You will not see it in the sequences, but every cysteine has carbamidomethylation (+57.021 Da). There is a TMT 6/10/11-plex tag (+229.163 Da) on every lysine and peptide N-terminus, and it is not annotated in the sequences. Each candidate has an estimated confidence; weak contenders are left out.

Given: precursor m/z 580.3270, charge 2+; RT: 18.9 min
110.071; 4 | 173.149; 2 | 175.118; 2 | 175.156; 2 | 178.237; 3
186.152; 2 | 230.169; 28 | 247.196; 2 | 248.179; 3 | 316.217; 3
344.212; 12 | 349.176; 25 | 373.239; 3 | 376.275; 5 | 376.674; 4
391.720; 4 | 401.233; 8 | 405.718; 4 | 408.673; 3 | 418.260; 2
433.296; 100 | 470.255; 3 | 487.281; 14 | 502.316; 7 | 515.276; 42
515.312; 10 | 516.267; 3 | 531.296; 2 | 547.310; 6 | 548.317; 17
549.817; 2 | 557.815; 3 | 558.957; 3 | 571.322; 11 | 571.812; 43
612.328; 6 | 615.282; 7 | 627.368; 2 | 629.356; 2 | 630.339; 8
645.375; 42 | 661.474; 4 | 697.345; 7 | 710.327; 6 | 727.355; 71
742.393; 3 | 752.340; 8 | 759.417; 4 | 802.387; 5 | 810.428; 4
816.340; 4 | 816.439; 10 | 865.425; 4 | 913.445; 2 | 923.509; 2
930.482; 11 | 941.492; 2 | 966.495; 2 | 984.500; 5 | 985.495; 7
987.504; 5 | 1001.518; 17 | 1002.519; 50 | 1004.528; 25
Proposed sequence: NGNPN[Deamidated]GK
How sure: high
Lower-ranked matches: n/a
Mods: deamidation on N5 | Formula: C43[13C]8H84N12[15N]2O16 | Theoretical neutral mass: 1158.6399 Da | Share of listed intensity explained: 61% | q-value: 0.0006 | Protein: Carboxylic ester hydrolase (CES2, A0ABI7W7D5) | Organism: Felis catus | Precursor neutral mass: 1158.639 Da
Ion assignments: 230.169 -> tag ion | 316.217 -> a(1) | 344.212 -> b(1) | 373.239 -> a(2) | 376.275 -> y(1) | 401.233 -> b(2) | 433.296 -> y(2) | 487.281 -> a(3) | 515.276 -> b(3) | 531.296 -> y(3)-NH3 | 548.317 -> y(3) | 571.322 -> precursor-H2O^2 | 571.812 -> precursor-NH3^2 | 612.328 -> b(4) | 627.368 -> y(4)-H2O | 645.375 -> y(4) | 710.327 -> b(5)-NH3 | 727.355 -> b(5) | 742.393 -> y(5)-NH3 | 759.417 -> y(5) | 816.439 -> y(6)

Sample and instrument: Taxon: Felis catus. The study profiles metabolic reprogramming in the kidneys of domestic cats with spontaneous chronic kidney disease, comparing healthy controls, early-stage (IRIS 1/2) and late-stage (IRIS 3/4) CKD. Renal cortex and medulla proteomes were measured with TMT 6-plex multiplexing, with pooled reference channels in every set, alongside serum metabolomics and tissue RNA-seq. Recorded for this sample: material: kidney cortex. The protein sample was treated with trypsin for digestion. The spectra were recorded on Orbitrap Fusion Lumos.